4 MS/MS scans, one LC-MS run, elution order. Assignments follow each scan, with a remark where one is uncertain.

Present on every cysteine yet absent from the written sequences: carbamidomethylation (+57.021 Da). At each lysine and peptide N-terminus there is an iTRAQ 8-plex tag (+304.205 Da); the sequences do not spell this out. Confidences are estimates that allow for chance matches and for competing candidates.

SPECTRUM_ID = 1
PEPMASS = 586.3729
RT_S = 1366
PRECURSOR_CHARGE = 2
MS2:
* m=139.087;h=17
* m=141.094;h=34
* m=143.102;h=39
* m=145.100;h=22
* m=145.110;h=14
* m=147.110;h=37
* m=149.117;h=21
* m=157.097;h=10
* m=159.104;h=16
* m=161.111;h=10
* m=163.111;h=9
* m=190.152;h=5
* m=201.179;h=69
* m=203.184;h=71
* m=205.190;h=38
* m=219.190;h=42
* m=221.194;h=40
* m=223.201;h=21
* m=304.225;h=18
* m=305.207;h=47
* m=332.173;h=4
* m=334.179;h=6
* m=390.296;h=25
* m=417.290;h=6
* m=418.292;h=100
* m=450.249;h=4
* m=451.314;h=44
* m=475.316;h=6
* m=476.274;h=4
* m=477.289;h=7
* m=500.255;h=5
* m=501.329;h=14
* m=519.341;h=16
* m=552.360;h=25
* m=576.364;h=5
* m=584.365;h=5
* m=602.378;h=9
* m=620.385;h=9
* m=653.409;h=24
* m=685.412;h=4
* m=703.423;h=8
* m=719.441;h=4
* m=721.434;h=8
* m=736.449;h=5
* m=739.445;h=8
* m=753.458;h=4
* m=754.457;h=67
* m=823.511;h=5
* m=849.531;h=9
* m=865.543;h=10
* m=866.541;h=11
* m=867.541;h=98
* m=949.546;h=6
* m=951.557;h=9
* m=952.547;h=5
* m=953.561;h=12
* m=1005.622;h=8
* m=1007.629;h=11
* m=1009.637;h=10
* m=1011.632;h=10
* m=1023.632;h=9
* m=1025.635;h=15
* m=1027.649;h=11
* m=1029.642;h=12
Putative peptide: unknown
Precursor neutral mass: 1170.731 Da

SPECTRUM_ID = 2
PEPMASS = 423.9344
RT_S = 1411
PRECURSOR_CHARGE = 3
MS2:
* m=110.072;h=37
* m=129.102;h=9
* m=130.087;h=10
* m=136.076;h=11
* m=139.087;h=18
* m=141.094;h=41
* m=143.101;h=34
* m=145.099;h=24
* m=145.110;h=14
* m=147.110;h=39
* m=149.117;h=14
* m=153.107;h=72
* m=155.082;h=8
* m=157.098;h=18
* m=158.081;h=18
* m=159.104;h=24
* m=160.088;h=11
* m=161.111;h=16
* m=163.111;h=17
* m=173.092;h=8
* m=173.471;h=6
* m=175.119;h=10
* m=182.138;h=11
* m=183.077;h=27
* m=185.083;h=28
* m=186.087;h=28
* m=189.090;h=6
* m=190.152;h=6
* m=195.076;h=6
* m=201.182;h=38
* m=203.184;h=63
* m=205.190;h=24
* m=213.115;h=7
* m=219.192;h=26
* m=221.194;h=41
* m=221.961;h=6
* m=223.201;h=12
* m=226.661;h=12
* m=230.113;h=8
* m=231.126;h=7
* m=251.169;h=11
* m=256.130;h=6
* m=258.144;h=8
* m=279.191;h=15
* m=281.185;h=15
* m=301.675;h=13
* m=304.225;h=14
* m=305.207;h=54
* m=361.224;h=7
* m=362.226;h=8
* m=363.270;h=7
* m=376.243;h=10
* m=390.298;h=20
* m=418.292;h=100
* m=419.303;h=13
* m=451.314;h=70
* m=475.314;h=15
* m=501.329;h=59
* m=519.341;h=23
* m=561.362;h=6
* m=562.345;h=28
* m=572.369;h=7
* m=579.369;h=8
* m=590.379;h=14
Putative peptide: none found
Precursor neutral mass: 1268.781 Da

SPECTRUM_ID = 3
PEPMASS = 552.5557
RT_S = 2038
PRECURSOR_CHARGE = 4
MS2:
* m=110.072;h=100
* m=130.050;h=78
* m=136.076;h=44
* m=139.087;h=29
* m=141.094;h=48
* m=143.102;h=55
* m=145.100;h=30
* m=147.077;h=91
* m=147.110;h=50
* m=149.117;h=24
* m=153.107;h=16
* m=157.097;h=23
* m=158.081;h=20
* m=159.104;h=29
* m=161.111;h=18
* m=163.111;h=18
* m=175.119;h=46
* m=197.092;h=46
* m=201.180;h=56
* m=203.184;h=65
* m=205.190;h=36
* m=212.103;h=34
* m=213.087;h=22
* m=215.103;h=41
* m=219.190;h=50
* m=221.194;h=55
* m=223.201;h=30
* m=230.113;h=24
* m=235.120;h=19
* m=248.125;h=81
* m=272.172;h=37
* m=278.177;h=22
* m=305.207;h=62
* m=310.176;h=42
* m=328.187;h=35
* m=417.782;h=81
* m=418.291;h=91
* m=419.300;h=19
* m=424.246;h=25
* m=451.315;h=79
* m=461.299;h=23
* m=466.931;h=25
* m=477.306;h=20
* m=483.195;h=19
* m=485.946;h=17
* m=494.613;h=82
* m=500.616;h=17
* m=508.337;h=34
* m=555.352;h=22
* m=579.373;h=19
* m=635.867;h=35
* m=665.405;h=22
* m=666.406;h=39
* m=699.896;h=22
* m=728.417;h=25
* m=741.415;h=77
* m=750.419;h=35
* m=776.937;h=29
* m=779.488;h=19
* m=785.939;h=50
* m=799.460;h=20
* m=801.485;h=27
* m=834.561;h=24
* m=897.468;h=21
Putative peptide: unknown
Precursor neutral mass: 2206.194 Da

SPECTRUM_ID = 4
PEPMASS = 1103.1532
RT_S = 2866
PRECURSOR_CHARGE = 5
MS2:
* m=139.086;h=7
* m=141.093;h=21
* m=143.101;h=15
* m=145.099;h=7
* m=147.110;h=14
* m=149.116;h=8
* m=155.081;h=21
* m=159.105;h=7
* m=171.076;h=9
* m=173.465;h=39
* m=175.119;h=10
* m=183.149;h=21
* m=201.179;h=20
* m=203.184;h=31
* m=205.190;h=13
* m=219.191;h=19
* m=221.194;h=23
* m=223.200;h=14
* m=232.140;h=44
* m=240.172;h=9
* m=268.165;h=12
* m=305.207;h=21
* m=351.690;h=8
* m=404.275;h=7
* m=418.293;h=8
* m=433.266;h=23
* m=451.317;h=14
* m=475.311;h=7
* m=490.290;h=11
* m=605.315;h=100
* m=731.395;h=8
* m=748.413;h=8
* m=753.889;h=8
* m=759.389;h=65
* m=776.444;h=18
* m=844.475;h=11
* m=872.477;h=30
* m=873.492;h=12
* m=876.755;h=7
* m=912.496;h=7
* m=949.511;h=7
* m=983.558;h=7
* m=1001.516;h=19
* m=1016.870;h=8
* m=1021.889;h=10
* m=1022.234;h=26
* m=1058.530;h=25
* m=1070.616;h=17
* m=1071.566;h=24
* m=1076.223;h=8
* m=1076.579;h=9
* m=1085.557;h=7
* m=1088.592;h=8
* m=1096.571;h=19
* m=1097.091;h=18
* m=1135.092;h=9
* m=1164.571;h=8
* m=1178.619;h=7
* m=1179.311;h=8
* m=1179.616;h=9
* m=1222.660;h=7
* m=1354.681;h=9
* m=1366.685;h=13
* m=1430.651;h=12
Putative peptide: no peptide assigned
Precursor neutral mass: 5510.730 Da

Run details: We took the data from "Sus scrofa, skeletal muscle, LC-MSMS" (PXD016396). The biological source of the sample is Sus scrofa domesticus. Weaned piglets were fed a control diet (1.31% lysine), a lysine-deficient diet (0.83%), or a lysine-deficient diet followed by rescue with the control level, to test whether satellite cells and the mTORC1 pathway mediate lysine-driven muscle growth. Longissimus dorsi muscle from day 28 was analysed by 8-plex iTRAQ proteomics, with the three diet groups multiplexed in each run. Sample conditions: run type: fraction series; strain: Duroc x Landrace x Large White crossbred; material: longissimus dorsi skeletal muscle; multiplexed diets: control (1.31% lysine), lysine deficiency (0.83% lysine), lysine rescue, pooled reference; fraction: 14. Proteolysis was carried out with trypsin. Instrument: Orbitrap Fusion, HCD.